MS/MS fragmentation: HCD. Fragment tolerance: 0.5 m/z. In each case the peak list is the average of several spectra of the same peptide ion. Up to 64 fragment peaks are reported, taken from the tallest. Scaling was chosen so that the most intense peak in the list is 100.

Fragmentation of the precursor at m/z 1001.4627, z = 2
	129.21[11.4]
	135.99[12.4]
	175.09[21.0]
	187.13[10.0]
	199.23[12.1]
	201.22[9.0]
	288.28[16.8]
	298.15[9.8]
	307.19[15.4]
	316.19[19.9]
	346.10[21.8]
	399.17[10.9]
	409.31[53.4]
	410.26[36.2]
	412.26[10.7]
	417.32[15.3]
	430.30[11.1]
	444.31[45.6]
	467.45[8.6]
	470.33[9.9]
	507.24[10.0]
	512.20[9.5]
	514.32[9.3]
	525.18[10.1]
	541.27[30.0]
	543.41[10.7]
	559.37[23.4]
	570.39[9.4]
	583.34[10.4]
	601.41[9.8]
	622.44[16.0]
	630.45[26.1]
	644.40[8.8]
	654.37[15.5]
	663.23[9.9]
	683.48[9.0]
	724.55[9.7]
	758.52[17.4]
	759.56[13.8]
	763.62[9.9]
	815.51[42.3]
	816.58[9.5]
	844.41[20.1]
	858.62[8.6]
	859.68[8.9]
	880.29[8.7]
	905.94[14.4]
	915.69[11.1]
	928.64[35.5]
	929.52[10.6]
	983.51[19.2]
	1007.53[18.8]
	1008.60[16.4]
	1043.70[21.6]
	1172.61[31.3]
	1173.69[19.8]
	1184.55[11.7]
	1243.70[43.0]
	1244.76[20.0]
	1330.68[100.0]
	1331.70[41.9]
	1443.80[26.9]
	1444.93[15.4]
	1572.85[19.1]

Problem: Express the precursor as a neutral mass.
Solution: Subtract 1.00728 from the m/z and multiply the result by 2: 2000.911 Da.

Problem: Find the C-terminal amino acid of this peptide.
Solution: Residue: lysine (K).

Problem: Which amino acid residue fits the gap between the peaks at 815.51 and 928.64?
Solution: The separation is 113.13, consistent with leucine or isoleucine (L/I) at residue mass 113.08.

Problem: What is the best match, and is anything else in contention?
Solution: AATGEEISAEDLGGASVHC(+57.02)K, probability 0.99

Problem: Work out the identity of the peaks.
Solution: 307.19 is y2, 444.31 is y3, 543.41 is y4, 630.45 is y5, 758.52 is y7, 815.51 is y8, 928.64 is y9, 1043.70 is y10, 1172.61 is y11, 1243.70 is y12, 622.44 is y12++, 1330.68 is y13, 1443.80 is y14, 1572.85 is y15, 880.29 is y17++, 430.30 is b5, 559.37 is b6, 129.21 is y1-H2O, 683.48 is y6-H2O, 412.26 is b5-H2O, 541.27 is b6-H2O, 654.37 is b7-H2O, 644.40 is a7, 816.58 is y8 M+1, 929.52 is y9 M+1, 1173.69 is y11 M+1, 1331.70 is y13 M+1, 1444.93 is y14 M+1